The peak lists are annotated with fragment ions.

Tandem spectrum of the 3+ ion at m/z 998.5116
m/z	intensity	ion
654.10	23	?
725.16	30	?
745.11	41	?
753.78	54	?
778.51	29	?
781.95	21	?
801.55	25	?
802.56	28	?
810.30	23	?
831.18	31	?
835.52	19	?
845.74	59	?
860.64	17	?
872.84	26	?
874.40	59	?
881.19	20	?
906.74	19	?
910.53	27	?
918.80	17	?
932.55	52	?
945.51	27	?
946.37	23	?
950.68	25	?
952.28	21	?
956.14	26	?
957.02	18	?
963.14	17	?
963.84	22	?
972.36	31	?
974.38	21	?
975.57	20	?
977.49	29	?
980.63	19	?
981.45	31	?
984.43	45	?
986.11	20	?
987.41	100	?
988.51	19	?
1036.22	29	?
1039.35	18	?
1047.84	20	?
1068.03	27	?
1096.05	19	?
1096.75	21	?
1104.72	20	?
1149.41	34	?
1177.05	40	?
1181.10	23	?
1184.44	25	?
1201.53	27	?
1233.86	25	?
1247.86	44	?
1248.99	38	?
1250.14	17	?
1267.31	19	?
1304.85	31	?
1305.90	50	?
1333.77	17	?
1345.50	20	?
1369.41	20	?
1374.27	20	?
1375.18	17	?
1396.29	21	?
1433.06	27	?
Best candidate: no peptide assigned

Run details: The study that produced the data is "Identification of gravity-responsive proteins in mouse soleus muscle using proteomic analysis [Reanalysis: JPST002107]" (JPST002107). This one is from Mus musculus. The sample: strain: C57BL/6J; material: soleus muscle; treatment: hindlimb unloading. The proteins underwent trypsin digestion. The measurements were made on LTQ Orbitrap Elite. The fragment scans are low resolution (about ±0.5 m/z).